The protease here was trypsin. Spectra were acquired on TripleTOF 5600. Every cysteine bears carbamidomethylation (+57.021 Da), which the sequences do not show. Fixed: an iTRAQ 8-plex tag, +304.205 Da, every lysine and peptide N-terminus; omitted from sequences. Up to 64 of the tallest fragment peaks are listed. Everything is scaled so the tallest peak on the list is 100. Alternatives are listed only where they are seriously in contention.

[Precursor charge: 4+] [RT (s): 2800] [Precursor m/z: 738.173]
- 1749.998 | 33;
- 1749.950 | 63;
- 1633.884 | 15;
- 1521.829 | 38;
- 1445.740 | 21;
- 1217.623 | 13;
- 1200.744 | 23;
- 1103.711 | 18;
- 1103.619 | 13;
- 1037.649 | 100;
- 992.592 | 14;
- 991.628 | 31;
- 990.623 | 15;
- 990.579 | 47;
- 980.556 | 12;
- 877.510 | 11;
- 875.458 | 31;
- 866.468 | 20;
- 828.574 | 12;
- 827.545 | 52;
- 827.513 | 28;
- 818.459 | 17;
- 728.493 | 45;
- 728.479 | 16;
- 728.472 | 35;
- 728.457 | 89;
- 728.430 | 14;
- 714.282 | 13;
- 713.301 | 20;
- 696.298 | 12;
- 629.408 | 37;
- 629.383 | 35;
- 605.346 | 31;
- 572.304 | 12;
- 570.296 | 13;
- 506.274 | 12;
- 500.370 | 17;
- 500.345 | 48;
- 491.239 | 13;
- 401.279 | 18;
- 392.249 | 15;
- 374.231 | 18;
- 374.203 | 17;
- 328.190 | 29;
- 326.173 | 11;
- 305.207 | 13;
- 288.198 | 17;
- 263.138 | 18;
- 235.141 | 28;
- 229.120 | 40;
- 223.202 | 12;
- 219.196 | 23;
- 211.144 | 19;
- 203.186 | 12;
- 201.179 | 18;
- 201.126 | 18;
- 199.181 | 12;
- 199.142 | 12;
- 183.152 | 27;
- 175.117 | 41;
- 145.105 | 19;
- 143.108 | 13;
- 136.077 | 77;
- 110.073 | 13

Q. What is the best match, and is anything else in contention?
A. SNVKPNSGELDPLYVVEVLLR
Chance of being right: 99%

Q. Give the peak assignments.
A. Y immonium = 136.077 | y1 = 175.117 | y2 = 288.198 | internal PLY = 374.203 | b1 = 392.249 | y3 = 401.279 | y4 = 500.345 | b3 = 605.346 | y5 = 629.408 | y6 = 728.472 | y7 = 827.545 | b11-H2O++ = 866.468 | b13++ = 980.556 | y8 = 990.579 | b4 = 1037.649 | y10 = 1200.744 | b9 = 1521.829 | b11 = 1749.950

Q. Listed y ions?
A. y1, y2, y3, y4, y5, y6, y7, y8 and y10.

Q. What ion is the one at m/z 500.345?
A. The peak at m/z 500.345 comes from y4, that is, the last 4 residues (VLLR), charge 1+.

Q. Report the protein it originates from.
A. Mtr4 exosome RNA helicase (MTREX, A0ABI7Z826), residues 681 to 701.

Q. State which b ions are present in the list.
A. b1, b3, b4, b9, b11 and b13.